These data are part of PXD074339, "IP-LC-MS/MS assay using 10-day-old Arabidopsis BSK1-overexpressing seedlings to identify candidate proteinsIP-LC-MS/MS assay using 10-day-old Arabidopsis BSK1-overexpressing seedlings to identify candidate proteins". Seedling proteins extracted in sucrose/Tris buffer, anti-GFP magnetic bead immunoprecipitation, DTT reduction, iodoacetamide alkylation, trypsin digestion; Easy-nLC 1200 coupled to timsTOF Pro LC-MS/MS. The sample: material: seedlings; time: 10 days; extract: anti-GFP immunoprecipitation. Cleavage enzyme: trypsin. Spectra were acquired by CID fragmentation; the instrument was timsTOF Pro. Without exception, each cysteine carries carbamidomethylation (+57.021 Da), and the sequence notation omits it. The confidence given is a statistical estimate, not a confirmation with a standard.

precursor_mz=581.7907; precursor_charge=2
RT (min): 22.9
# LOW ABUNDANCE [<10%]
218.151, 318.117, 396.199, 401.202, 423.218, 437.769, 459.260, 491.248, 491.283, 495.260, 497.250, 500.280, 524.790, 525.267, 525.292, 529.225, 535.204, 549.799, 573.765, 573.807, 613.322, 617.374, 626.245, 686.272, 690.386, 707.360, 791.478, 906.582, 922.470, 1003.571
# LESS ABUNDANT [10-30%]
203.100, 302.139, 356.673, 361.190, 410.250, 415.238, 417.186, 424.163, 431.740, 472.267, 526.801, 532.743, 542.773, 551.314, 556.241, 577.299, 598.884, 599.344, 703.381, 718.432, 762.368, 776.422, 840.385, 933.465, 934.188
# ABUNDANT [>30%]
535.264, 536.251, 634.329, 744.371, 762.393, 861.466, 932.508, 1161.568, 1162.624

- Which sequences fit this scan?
  TEAVQVGEMAK (0.99)

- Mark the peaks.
  861.466: y8; 744.371: y7-H2O; 762.393: y7; 535.264: y5; 932.508: y9; 634.329: y6; 302.139: b3; 417.186: int VGEM; 203.100: a2; 401.202: b4; 218.151: y2; 318.117: int GEM